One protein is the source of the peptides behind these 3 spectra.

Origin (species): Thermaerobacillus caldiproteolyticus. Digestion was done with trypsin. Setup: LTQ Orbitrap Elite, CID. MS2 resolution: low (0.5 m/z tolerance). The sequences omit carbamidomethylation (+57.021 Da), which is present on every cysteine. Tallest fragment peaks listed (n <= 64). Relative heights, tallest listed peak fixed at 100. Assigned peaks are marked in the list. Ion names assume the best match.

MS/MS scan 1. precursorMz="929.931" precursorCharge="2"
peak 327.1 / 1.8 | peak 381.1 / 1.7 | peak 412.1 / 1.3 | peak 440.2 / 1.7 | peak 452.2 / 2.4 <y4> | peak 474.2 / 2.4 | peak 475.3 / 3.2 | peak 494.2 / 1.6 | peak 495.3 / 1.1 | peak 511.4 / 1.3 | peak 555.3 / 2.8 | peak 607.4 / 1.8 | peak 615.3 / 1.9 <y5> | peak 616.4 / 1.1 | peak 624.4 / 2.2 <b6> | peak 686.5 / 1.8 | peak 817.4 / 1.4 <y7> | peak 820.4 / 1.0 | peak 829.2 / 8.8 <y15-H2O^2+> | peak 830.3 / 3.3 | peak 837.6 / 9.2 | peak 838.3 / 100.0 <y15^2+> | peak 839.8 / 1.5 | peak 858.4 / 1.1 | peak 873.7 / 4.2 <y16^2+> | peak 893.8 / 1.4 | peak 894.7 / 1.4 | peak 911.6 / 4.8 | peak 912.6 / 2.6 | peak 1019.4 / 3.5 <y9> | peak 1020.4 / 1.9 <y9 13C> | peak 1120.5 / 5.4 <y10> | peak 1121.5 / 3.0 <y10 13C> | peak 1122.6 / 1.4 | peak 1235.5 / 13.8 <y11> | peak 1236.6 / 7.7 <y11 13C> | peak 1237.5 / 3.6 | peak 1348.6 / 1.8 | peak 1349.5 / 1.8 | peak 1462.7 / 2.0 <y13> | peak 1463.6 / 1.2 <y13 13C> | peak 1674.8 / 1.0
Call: IAPDNIDTSDMAYFSAK
Match confidence: very high, 99%

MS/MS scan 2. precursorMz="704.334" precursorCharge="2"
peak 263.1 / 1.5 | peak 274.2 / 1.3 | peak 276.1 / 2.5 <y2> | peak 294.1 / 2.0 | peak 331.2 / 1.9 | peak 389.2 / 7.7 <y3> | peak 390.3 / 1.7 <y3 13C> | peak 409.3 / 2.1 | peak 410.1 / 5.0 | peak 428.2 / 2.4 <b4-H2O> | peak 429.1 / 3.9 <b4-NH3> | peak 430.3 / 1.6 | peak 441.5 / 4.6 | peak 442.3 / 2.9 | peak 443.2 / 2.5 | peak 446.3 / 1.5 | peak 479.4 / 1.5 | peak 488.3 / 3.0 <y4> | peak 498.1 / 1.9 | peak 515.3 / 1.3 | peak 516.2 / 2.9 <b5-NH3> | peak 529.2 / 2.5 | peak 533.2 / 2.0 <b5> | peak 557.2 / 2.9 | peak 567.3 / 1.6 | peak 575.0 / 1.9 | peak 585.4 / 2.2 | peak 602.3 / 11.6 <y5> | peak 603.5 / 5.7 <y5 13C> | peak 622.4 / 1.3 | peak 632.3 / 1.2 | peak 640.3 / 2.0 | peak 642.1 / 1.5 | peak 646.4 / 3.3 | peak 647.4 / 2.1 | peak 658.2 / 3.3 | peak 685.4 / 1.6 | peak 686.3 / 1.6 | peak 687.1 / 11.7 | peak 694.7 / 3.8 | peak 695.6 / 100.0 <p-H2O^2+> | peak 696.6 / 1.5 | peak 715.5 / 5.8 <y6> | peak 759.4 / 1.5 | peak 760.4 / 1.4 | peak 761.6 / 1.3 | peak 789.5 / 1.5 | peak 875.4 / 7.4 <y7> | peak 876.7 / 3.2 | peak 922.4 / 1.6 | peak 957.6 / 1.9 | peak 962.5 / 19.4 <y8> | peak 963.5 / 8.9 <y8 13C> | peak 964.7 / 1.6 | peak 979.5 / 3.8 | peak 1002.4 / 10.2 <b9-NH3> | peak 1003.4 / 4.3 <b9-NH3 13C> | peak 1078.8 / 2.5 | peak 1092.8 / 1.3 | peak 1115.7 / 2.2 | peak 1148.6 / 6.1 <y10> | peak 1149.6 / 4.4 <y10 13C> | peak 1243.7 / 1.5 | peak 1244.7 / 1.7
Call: QMGESCINVLEK
Match confidence: very high, 99%

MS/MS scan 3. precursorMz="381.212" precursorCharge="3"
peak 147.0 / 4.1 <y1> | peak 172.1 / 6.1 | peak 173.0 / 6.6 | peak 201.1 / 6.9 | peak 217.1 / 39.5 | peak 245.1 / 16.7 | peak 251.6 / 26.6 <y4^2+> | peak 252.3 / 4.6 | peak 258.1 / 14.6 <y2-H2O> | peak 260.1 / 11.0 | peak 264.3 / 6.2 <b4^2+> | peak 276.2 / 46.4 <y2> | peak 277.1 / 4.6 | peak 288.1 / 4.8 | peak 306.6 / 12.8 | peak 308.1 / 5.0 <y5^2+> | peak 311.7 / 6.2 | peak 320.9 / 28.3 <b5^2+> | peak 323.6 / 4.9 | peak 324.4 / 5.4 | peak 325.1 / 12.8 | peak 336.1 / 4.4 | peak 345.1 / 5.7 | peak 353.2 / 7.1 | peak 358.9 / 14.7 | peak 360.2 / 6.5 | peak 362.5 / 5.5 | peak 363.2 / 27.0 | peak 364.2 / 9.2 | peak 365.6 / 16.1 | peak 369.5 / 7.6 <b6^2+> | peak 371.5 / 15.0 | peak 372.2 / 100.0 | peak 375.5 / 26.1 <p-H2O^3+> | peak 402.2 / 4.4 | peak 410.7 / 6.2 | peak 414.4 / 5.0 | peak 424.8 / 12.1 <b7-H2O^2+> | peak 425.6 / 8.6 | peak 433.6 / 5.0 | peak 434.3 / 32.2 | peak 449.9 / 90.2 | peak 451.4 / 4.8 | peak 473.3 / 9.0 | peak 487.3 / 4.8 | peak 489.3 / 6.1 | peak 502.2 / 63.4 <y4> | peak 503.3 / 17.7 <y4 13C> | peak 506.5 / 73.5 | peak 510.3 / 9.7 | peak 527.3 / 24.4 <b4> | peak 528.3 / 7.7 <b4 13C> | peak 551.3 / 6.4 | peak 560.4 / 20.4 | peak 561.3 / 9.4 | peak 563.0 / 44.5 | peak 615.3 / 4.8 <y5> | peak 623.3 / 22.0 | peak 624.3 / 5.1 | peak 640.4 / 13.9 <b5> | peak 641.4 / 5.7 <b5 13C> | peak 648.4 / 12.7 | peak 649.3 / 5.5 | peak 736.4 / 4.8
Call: QRLELPEEK
Match confidence: very high, 99%

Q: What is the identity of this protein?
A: Beta-ketoacyl-[acyl-carrier-protein] synthase III (fabH, A0A7V9Z6G1).

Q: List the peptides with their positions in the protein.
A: IAPDNIDTSDMAYFSAK (44-60), QMGESCINVLEK (210-221), QRLELPEEK (247-255).

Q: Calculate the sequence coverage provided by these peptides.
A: The sequence coverage is 38 of 310 residues, equal to 12%.